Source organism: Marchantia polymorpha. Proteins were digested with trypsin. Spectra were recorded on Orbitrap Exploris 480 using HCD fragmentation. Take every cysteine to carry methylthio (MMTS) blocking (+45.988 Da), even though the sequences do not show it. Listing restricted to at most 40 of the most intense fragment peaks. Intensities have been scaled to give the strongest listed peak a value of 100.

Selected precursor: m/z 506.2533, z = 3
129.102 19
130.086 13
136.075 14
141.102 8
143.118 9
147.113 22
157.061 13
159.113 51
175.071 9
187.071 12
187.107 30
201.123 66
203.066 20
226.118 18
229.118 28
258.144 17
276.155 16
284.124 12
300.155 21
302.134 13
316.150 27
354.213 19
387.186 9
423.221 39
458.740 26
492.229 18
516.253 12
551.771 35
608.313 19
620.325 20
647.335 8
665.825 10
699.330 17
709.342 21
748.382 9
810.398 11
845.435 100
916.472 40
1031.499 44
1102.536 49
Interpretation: VSDIADAPQKSEEK
Estimated confidence: high
Precursor mass error: -2.4 ppm | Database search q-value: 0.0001 | Protein: RRM domain-containing protein (AXG93_203s1170, A0A176VK52) | Taxon: Marchantia polymorpha | Residues the ladder does not order: S11-E12
Annotation: y1-H2O = 129.102 | y1-NH3 = 130.086 | y1 = 147.113 | a2 = 159.113 | internal SD-CO = 175.071 | internal AD = 187.071 | b2 = 187.107 | internal DI-CO = 201.123 | internal SD = 203.066 | internal PQ = 226.118 | internal DI = 229.118 | y2-H2O = 258.144 | y2 = 276.155 | b3-H2O = 284.124 | internal DIA = 300.155 | b3 = 302.134 | internal SDI = 316.150 | internal PQK = 354.213 | y3-H2O = 387.186 | y7 2+ = 423.221 | y8 2+ = 458.740 | y4 = 492.229 | y9 2+ = 516.253 | y10 2+ = 551.771 | y11 2+ = 608.313 | y5 = 620.325 | y12 2+ = 665.825 | internal PQKSEE = 699.330 | y13 2+ = 709.342 | y6 = 748.382 | y7 = 845.435 | y8 = 916.472 | y9 = 1031.499 | y10 = 1102.536